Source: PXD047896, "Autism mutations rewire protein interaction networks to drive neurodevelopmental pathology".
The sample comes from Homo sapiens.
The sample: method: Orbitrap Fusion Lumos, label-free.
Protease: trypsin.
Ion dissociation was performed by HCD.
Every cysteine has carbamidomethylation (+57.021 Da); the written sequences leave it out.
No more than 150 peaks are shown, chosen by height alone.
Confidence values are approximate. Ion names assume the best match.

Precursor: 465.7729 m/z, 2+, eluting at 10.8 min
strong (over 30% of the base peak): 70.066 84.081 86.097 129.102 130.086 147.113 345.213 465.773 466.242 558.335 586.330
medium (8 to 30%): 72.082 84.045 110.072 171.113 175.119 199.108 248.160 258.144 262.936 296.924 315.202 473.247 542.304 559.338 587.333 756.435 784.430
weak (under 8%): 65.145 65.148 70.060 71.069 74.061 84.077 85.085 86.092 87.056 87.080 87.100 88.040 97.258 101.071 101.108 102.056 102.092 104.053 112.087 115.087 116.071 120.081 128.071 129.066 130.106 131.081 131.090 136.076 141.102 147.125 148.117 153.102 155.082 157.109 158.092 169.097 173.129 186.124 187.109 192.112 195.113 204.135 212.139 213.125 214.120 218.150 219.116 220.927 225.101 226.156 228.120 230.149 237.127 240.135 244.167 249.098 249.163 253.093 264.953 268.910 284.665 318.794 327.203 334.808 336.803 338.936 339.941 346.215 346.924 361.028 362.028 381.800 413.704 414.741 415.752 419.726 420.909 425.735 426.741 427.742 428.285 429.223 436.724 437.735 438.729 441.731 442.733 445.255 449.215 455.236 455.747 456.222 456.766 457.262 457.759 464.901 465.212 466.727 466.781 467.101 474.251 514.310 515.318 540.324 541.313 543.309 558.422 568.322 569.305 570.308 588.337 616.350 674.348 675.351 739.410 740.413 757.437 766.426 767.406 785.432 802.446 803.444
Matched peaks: y1 +K = 147.11, y2 +A = 218.15, y3 +P = 315.20, y4 +I = 428.29, y6 +MD = 674.35, y7 +K = 802.45, b5 = 616.35, b7 +PA = 784.43, y1-H2O = 129.10, y1-NH3 = 130.09, b7-H2O = 766.43, b7-NH3 = 767.41, a1 = 101.11, parent-H2O++ = 456.77, parent-NH3++ = 457.26, parent++ = 465.77, immonium P = 70.07, immonium K-NH3 = 84.08, immonium L/I = 86.10, immonium D = 88.04, immonium M = 104.05, immonium P M+1 = 71.07, immonium K-NH3 M+1 = 85.09, immonium L/I M+1 = 87.10, y1-H2O M+1 = 130.11, y1-NH3 M+1 = 131.09, y1 M+1 = 148.12, y6 M+1 = 675.35, b7 M+1 = 785.43, y7 M+1 = 803.44
Matches: {"KKMDIPAK": "75%"}
Observed mass: 929.531 Da